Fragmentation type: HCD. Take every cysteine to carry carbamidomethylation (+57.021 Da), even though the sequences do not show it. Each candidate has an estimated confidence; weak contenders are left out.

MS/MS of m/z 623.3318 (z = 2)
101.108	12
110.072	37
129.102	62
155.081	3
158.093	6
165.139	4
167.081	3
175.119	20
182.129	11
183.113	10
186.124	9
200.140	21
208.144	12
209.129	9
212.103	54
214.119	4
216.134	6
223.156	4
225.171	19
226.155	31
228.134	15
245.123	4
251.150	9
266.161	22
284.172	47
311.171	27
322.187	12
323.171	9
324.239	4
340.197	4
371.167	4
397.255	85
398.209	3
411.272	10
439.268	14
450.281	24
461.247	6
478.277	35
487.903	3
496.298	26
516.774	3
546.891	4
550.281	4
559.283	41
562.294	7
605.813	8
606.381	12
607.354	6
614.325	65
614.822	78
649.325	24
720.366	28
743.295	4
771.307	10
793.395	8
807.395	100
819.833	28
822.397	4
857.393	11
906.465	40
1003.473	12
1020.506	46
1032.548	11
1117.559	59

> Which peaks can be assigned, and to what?
175.119 is y1 +R, 461.247 is y4 +QAS, 562.294 is y5 +T, 649.325 is y6 +S, 720.366 is y7 +A, 807.395 is y8 +S, 906.465 is y9 +V, 1020.506 is y10 +N, 1117.559 is y11 +P, 559.283 is y11++, 226.155 is b2 +KP, 340.197 is b3 +N, 439.268 is b4 +V, 158.093 is y1-NH3, 245.123 is y2-NH3, 1003.473 is y10-NH3, 550.281 is y11-H2O++, 208.144 is b2-H2O, 209.129 is b2-NH3, 322.187 is b3-H2O, 323.171 is b3-NH3, 101.108 is a1, 411.272 is a4, 614.325 is p-H2O++, 614.822 is p-NH3++, 186.124 is internal NV-CO, 212.103 is internal PN, 214.119 is internal NV, 311.171 is internal PNV

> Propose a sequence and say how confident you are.
KPNVSASTQASR [near certain, 99%]

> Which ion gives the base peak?
At m/z 807.395 the ion is y8, which denotes the last 8 residues (SASTQASR), charge 1+.

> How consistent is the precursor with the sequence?
theoretical_mz=623.3309; error=+1.4 ppm.